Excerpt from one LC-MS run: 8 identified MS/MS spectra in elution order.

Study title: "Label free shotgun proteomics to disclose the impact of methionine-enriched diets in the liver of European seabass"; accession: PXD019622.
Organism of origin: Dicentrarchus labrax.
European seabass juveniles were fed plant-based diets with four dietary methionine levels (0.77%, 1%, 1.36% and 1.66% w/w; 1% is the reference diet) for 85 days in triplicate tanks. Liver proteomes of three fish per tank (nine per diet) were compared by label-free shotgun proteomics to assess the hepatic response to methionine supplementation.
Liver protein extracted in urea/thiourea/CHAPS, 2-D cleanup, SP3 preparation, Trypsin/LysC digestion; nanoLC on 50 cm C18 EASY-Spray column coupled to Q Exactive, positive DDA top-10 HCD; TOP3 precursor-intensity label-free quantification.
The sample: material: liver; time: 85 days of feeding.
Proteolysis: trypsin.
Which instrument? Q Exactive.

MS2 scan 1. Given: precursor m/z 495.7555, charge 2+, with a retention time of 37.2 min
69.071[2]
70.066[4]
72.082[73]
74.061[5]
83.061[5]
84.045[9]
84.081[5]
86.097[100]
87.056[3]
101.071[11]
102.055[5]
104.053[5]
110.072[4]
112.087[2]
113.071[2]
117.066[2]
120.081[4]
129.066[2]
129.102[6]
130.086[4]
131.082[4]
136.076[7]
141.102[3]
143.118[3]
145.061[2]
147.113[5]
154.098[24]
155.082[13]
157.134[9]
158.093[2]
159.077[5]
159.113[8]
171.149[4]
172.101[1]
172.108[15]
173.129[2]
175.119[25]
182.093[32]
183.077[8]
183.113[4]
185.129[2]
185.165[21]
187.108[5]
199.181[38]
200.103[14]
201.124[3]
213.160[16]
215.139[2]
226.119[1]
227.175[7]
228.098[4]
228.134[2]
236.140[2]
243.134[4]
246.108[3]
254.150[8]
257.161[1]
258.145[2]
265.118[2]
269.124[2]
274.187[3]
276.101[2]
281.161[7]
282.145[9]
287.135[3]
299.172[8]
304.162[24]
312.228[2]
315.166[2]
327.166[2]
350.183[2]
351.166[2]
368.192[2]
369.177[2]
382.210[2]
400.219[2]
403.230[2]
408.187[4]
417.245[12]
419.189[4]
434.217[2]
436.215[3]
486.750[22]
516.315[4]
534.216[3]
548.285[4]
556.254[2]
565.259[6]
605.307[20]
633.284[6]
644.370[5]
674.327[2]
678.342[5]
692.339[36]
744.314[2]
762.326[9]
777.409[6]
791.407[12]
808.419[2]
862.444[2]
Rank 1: QAVSGMLER
How sure: very high
Next best: nothing close
Source protein: Peroxisomal bifunctional enzyme (ehhadh, A0A8C4NT06)
Interpreted peaks:
V immonium: 72.082
E-H2O immonium: 84.045
L/I immonium: 86.097
a1: 101.071
E immonium: 102.055
M immonium: 104.053
R-NH3 immonium: 112.087
internal-SG-CO: 117.066
internal-SG: 145.061
y1-NH3: 158.093
internal-VS-CO: 159.113
a2: 172.108
y1: 175.119
b2-H2O: 182.093
b2-NH3: 183.077
internal-VS: 187.108
b2: 200.103
internal-LE-CO: 215.139
internal-LE: 243.134
internal-AVS: 258.145
internal-SGM: 276.101
b3-H2O: 281.161
b3-NH3: 282.145
y2-NH3: 287.135
b3: 299.172
y2: 304.162
internal-AVSG: 315.166
b4-H2O: 368.192
b4-NH3: 369.177
y3-NH3: 400.219
y3: 417.245
parent-H2O++: 486.750
y4: 548.285
b6-H2O: 556.254
y5: 605.307
y6-H2O: 674.327
y6: 692.339
y7: 791.407
y8: 862.444
Probable co-eluting peptide: TGSVQLEVR/2 at m/z 494.77, with b2 159.077, b3 246.108, y2 274.187, y3 403.230, y4 516.315, y5 644.370

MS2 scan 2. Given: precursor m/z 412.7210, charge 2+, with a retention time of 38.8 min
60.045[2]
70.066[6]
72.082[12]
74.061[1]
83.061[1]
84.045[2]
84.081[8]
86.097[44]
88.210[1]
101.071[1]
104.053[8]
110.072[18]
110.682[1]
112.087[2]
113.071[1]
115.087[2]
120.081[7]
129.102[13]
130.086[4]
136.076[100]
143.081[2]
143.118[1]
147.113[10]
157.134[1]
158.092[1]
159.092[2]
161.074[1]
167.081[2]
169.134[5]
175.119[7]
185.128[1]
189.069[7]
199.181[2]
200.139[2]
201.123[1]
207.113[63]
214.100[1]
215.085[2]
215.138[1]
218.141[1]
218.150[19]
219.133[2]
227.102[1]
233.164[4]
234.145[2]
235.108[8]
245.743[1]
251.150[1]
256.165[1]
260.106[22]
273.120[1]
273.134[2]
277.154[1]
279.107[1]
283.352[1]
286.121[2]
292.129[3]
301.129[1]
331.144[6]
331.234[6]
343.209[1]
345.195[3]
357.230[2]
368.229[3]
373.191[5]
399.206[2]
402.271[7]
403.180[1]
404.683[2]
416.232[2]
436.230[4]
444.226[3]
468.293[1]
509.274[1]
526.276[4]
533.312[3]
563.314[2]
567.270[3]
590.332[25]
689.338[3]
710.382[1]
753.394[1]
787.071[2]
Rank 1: AYGMALAK
How sure: very high
Next best: nothing close
Interpreted peaks:
K-NH3 immonium: 84.081
L/I immonium: 86.097
M immonium: 104.053
y1-H2O: 129.102
y1-NH3: 130.086
Y immonium: 136.076
y1: 147.113
internal-AL-CO: 157.134
internal-GM-CO: 161.074
internal-AL: 185.128
internal-GM: 189.069
y2-H2O: 200.139
y2-NH3: 201.123
a2: 207.113
y2: 218.150
b2: 235.108
internal-ALA: 256.165
internal-GMA: 260.106
b3: 292.129
y3: 331.234
internal-GMAL: 373.191
y4: 402.271
y5: 533.312
y6: 590.332
y7: 753.394

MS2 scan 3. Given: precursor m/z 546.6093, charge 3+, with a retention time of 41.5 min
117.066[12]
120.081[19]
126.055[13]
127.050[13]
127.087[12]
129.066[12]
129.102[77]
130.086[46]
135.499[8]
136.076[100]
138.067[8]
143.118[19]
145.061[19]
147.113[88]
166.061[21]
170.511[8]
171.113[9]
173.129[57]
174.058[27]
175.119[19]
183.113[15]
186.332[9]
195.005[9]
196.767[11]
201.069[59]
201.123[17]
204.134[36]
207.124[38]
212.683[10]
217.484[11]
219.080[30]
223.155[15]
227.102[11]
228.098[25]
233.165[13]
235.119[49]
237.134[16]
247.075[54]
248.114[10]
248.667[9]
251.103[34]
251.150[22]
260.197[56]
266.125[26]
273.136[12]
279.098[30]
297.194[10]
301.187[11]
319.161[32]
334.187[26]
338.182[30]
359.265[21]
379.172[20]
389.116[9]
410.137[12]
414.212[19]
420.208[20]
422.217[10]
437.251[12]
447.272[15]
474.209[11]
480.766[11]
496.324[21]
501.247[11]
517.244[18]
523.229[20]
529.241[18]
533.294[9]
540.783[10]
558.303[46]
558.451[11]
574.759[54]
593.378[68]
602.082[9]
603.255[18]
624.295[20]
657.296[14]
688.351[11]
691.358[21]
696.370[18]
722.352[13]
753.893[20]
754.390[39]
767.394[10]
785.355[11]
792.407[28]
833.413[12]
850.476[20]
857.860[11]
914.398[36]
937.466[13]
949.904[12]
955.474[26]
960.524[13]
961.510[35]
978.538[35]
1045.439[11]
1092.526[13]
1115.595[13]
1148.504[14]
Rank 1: MDYLHQQEPHVIK
How sure: very high
Next best: nothing close
Source protein: IQ motif containing GTPase activating protein 2 (iqgap2, A0A8C4IQQ0)
Interpreted peaks:
y1-H2O: 129.102
y1-NH3: 130.086
Y immonium: 136.076
y1: 147.113
a2: 219.080
b2: 247.075
y4++: 248.667
y2: 260.197
y5++: 297.194
internal-PHV: 334.187
y3: 359.265
b3: 410.137
internal-YLH: 414.212
internal-PHVI: 447.272
y8-H2O++: 480.766
y4: 496.324
internal-HQQE: 523.229
internal-DYLH: 529.241
y9++: 558.303
y5: 593.378
y11++: 696.370
y12++: 753.893
y7: 850.476
y8-H2O: 960.524
y8-NH3: 961.510
y8: 978.538
b8: 1045.439
y9: 1115.595

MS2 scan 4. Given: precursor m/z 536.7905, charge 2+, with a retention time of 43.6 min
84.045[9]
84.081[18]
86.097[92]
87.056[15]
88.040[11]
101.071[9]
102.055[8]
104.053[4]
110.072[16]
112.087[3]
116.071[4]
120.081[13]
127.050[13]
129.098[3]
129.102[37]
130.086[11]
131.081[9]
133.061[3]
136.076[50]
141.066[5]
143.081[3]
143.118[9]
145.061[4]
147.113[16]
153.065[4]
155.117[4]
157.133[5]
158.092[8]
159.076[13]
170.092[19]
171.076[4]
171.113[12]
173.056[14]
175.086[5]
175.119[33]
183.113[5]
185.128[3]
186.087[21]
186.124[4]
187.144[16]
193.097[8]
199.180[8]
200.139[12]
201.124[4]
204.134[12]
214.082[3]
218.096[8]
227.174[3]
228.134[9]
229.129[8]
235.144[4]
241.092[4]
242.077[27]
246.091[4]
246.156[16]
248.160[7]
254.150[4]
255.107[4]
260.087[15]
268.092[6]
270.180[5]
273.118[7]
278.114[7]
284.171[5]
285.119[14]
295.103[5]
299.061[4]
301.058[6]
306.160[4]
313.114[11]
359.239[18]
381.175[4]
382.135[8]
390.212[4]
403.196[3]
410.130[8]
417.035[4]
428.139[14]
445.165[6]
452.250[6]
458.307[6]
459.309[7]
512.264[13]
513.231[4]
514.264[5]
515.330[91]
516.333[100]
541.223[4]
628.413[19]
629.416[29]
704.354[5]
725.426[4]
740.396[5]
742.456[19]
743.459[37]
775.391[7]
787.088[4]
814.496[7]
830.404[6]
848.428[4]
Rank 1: GDSANIGVIAR
How sure: very high
Next best: nothing close
Source protein: Uncharacterized protein (lratb.1, A0A8P4G4U9)
Interpreted peaks:
L/I immonium: 86.097
N immonium: 87.056
D immonium: 88.040
R-NH3 immonium: 112.087
a2: 145.061
y1-NH3: 158.092
b2: 173.056
y1: 175.119
y2-NH3: 229.129
b3-H2O: 242.077
y2: 246.156
internal-SAN-H2O: 255.107
b3: 260.087
internal-IGV: 270.180
internal-SAN: 273.118
b4-H2O: 313.114
y3: 359.239
b5-NH3: 428.139
b5: 445.165
y4: 458.307
y5: 515.330
b6-NH3: 541.223
y6: 628.413
y7-NH3: 725.426
y7: 742.456

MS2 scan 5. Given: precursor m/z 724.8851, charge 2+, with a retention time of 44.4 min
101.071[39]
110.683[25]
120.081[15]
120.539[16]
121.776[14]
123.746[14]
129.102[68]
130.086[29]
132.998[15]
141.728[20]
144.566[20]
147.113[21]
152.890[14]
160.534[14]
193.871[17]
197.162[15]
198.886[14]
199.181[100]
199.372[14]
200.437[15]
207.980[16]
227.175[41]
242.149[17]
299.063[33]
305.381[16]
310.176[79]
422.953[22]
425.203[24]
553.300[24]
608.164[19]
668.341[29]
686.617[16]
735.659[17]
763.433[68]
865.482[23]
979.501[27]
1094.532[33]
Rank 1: ILQDDTPIKDYK
How sure: very high
Next best: nothing close
Source protein: UV excision repair protein RAD23 (rad23aa, A0A8P4KBJ0)
Interpreted peaks:
Q immonium: 101.071
y1-H2O: 129.102
y1-NH3: 130.086
y1: 147.113
a2: 199.181
b2: 227.175
internal-LQ: 242.149
y2: 310.176
y3: 425.203
y4: 553.300
y11++: 668.341
y6: 763.433
y8: 979.501
y9: 1094.532

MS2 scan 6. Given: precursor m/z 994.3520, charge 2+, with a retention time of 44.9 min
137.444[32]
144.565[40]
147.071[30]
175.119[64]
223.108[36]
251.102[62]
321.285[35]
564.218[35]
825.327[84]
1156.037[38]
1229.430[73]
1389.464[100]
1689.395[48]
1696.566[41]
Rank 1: YSGQYC(cam)EC(cam)DNFNC(cam)DR
How sure: high
Next best: nothing close
Source protein: Integrin beta (ITGB1, A0A8C4DF75)
Interpreted peaks:
y1: 175.119
a2: 223.108
b2: 251.102
y4: 564.218
y6: 825.327
y9: 1229.430
y10: 1389.464

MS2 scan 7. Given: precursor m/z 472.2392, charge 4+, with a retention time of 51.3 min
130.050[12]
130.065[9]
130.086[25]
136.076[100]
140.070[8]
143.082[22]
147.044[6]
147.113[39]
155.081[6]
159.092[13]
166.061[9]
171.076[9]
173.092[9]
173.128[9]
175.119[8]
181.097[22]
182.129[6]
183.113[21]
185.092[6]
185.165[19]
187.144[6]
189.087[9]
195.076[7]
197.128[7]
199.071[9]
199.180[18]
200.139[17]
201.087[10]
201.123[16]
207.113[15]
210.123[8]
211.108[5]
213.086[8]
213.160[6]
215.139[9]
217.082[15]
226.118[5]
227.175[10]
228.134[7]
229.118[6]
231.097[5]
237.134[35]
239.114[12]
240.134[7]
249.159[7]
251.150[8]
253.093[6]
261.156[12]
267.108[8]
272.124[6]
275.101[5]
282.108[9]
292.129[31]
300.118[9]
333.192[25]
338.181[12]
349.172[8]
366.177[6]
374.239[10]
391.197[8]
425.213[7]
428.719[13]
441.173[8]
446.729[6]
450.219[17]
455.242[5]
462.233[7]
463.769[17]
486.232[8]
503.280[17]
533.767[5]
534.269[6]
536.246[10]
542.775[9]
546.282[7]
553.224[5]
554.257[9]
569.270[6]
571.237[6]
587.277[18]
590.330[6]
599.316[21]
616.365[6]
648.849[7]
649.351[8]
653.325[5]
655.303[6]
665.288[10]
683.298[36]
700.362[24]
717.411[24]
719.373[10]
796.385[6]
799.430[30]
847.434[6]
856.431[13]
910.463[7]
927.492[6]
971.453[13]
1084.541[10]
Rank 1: VHTSEEIYQVIHTSDK
How sure: very high
Next best: nothing close
Source protein: Serine protease HTRA2, mitochondrial (LOC127355090, A0A8C4H3S8)
Interpreted peaks:
y1-NH3: 130.086
Y immonium: 136.076
y1: 147.113
b2: 237.134
b3: 338.181
y3: 349.172
internal-YQV: 391.197
b4: 425.213
internal-HTSD: 441.173
y4: 450.219
y8-H2O++: 455.242
b5-H2O: 536.246
b5: 554.257
y5-H2O: 569.270
y5: 587.277
a6: 655.303
b6-H2O: 665.288
b6: 683.298
y6: 700.362
b7: 796.385
y7: 799.430
y8-NH3: 910.463
y8: 927.492

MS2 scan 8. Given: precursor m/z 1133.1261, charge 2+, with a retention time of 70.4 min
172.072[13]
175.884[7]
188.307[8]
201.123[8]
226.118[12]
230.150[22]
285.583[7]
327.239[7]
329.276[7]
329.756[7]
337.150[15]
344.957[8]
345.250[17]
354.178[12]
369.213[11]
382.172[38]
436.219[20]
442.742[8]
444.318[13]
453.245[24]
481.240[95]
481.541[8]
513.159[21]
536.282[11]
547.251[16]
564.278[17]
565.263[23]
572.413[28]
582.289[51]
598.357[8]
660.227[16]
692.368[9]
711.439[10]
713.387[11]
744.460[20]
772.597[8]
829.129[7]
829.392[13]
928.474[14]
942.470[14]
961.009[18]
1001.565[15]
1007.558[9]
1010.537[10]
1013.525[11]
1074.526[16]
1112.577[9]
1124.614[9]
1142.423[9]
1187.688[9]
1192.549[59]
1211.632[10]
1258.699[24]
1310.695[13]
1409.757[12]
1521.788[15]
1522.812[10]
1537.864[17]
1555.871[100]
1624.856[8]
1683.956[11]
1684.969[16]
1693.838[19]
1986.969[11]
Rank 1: (pyro)-QVGNVTKPTVAISQDGDKVVVK
How sure: high
Next best: nothing close
Source protein: Cellular retinoic acid-binding protein 1 (fabp7a, A0A8P4KRT7)
Interpreted peaks:
internal-GN: 172.072
internal-VT: 201.123
internal-TK: 230.150
y3-H2O: 327.239
y3: 345.250
a4: 354.178
internal-PTVA: 369.213
b4: 382.172
y4: 444.318
a5: 453.245
b5: 481.240
b6-H2O: 564.278
b6-NH3: 565.263
y5: 572.413
b6: 582.289
b7-H2O: 692.368
y7: 744.460
b19++: 961.009
b10: 1007.558
b20++: 1010.537
parent-NH3++: 1124.614
y12: 1258.699
b15: 1521.788
y15-H2O: 1537.864
y15: 1555.871
y16: 1683.956
y16 isotope: 1684.969
b17: 1693.838